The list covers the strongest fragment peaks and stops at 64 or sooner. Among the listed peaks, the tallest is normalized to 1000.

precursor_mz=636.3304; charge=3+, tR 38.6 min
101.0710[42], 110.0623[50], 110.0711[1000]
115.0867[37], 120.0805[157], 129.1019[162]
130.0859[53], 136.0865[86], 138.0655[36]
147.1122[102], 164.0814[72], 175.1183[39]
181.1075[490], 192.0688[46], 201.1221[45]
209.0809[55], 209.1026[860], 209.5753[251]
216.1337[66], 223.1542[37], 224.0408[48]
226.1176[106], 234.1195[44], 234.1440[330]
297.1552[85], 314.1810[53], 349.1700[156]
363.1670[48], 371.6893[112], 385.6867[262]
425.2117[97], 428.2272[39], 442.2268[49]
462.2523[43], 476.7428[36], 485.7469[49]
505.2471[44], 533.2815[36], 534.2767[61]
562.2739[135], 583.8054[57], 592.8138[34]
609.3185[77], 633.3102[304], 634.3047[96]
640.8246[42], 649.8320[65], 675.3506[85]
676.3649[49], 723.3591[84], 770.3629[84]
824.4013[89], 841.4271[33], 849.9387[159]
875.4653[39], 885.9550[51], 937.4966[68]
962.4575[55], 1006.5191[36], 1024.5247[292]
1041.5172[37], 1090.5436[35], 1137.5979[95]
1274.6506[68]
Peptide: HAPQAQHISLTNFLDSK
Assignment confidence: secure
Modifications: none; Molecular formula: C84H131N25O26; Mass error: -0.2 ppm; Explained intensity: 81%; Observed mass: 1905.969 Da; Order not fixed by the main ion series: H1-A2, P3-A5
Ion assignments: 101.0710 (immonium Q); 110.0711 (immonium H); 120.0805 (immonium F); 129.1019 (y1-18); 130.0859 (y1-17); 147.1122 (y1); 181.1075 (a2); 201.1221 (int(IS)); 209.1026 (b2); 216.1337 (y2-18); 226.1176 (int(PQ)); 234.1440 (y2); 297.1552 (int(APQ)); 349.1700 (y3); 363.1670 (int(TNF)); 385.6867 (b7^2); 425.2117 (int(PQAQ)); 442.2268 (b8^2); 462.2523 (y4); 476.7428 (b9-18^2); 485.7469 (b9^2); 505.2471 (b5); 533.2815 (b10-18^2); 562.2739 (int(PQAQH)); 583.8054 (b11-18^2); 592.8138 (b11^2); 609.3185 (y5); 633.3102 (b6); 640.8246 (b12-18^2); 649.8320 (b12^2); 675.3506 (int(PQAQHI)); 723.3591 (y6); 770.3629 (b7); 824.4013 (y7); 841.4271 (y15-17^2); 849.9387 (y15^2); 937.4966 (y8); 1006.5191 (y9-18); 1024.5247 (y9); 1137.5979 (y10); 1274.6506 (y11)

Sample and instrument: Digestion enzyme: trypsin. The instrument used was Q Exactive HF.